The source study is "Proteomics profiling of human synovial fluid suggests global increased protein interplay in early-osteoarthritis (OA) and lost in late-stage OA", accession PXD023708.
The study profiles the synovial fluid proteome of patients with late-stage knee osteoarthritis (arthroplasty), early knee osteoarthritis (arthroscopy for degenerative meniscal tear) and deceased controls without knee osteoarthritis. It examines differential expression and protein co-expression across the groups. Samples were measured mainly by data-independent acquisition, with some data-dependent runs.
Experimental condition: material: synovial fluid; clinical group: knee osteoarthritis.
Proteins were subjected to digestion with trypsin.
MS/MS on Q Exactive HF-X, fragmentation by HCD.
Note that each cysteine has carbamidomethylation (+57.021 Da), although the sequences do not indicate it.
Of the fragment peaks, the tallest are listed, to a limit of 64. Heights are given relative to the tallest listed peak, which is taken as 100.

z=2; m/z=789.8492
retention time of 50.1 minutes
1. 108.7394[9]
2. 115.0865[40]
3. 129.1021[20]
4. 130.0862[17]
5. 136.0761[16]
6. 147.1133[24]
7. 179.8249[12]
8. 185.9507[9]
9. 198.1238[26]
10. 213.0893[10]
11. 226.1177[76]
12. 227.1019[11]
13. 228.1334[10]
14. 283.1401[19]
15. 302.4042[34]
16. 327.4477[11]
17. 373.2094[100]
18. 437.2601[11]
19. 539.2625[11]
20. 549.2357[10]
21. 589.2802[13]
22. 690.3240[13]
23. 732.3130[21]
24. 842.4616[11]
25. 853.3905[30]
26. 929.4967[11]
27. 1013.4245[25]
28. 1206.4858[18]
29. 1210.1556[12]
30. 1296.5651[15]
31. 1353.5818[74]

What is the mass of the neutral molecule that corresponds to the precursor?
Subtract 1.00728 from the m/z and multiply the result by 2: 1577.684 Da.

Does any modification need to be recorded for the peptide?
No.

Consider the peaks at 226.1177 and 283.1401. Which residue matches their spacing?
The match is glycine (G): gap 57.0224, residue mass 57.0215.

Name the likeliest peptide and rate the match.
- PQGPWCYTTDPEK - very strong

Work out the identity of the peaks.
129.1021 [y1-H2O+], 130.0862 [y1-NH3+], 136.0761 [immonium Y], 147.1133 [y1+], 198.1238 [a2+], 226.1177 [b2+], 227.1019 [int PE], 283.1401 [b3+], 373.2094 [y3+], 549.2357 [b5-NH3+], 589.2802 [y5+], 690.3240 [y6+], 732.3130 [y12-H2O++], 853.3905 [y7+], 1013.4245 [y8+], 1206.4858 [b10+], 1296.5651 [y10+], 1353.5818 [y11+]

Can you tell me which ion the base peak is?
At m/z 373.2094: y3+, corresponding to the last 3 residues (PEK), charge 1+.

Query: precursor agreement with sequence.
Error +1.1 ppm vs. calculated m/z 789.8483.